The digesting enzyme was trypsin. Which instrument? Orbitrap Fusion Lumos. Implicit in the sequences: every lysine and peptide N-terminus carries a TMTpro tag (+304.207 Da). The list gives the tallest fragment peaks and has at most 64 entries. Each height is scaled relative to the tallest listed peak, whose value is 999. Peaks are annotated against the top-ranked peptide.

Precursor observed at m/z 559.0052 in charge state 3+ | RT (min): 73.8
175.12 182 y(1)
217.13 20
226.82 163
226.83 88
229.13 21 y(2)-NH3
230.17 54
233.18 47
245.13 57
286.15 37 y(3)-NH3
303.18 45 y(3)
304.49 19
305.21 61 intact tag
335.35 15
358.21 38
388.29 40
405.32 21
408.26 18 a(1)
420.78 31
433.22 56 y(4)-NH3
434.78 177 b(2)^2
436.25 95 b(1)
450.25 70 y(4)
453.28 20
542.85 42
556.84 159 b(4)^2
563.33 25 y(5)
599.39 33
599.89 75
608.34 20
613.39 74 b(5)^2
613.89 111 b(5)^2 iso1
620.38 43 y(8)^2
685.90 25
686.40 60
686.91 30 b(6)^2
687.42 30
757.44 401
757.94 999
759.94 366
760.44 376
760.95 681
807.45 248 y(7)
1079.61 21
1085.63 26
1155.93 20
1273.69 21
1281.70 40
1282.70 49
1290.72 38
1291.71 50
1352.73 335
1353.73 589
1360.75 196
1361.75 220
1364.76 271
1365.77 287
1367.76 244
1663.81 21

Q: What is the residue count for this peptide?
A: It contains 9 residues.

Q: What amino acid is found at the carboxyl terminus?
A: Arginine [R].

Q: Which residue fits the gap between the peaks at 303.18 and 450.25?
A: Observed 147.07, residue mass 147.07, matched to phenylalanine (F).

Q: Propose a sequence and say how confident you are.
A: MKPFIFGAR (0.99)

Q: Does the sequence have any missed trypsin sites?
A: None present.

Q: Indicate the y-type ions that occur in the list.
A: y1, y3, y4, y5, y7 and y8.

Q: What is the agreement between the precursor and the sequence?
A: Taking 559.0052 as the calculated m/z, the error equals +0.1 ppm.